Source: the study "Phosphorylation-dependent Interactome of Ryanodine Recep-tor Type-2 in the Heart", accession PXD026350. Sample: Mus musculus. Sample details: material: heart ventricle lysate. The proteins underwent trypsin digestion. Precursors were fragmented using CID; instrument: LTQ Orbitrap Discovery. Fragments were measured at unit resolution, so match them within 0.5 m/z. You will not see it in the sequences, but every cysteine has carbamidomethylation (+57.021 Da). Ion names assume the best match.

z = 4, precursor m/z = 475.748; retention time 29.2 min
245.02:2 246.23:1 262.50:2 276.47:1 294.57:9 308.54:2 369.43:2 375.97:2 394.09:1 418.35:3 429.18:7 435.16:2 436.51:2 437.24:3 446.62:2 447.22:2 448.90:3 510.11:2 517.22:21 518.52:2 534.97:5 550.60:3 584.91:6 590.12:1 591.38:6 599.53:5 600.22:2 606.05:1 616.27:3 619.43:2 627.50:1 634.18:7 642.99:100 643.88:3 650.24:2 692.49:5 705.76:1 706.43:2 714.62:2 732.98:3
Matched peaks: y9++ 534.97; y11++ 642.99; y12++ 692.49; b4 418.35; b5 517.22; b6 616.27
Ranked matches:
- KAAM[+15.9949]VVSEEDHLKAEAR (99%)
PTMs: oxidation on M4 | Chemical formula: C79H134N24O28S | Intensity explained: 59% | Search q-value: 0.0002 | Protein match: Ryanodine receptor 2 (Ryr2, E9Q401) | Species: Mus musculus | Order not shown by the fragments: K1-M4, S7-E8, E9-R17